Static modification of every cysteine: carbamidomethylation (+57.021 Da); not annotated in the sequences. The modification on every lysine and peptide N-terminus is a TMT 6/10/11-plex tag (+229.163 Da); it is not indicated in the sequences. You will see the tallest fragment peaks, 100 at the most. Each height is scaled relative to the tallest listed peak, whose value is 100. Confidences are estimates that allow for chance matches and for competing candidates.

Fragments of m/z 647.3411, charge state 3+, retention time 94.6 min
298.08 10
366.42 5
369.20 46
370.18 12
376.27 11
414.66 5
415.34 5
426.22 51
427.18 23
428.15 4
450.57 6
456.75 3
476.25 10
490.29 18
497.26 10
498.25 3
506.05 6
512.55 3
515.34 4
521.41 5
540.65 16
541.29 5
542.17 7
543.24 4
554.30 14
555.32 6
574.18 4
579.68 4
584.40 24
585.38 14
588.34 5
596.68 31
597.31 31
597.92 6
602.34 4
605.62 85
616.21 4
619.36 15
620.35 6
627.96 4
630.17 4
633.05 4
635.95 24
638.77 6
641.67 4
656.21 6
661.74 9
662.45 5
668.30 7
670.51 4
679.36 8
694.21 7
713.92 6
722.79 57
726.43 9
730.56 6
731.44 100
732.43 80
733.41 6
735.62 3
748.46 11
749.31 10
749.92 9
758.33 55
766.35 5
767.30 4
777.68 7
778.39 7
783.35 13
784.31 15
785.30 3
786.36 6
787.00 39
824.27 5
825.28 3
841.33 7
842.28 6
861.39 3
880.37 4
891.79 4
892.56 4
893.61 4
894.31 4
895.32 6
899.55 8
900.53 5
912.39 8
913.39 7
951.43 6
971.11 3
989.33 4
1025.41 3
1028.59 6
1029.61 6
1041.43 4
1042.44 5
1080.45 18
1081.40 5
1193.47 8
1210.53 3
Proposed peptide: QLLFPAEEDNGAGPPR
Match probability: 99%
Competing matches: n/a
PTMs: only the fixed ones
Elemental formula: C83[13C]4H135N22[15N]O27
Precursor mass error: +0.6 ppm
Share of listed intensity explained: 43%
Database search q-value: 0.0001
Measured neutral mass: 1939.001 Da
Marked peaks:
731.44  b4
605.62  y12++
722.79  b11++
758.33  b12++
426.22  y4
369.20  y3
584.40  b3
554.30  y6
783.35  y8
370.18  y3 isotope
497.26  y5
726.43  y14-H2O++
912.39  y9
899.55  b6
668.30  y7
1028.59  b7
555.32  y6 isotope
900.53  b6 isotope
1041.43  y10
456.75  y9++
498.25  y5 isotope

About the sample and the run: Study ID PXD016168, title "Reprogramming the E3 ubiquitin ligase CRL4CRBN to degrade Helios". The biological material was derived from Homo sapiens. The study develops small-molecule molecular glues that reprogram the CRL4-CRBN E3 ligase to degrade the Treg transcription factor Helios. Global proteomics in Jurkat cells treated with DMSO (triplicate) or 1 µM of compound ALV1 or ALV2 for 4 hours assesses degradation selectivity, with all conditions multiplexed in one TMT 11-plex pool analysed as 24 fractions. Sample conditions: run type: fraction series; strain: Jurkat; material: cells; health: T-cell acute lymphoblastic leukemia cell line; time: 4 hours; tmt channels: vehicle (DMSO) x3, ALV1 1 µM, ALV2 1 µM; fraction: 6. Proteins were subjected to digestion with trypsin. These are CID spectra acquired on Orbitrap Fusion Lumos. Expect fragment mass errors of up to 0.5 m/z.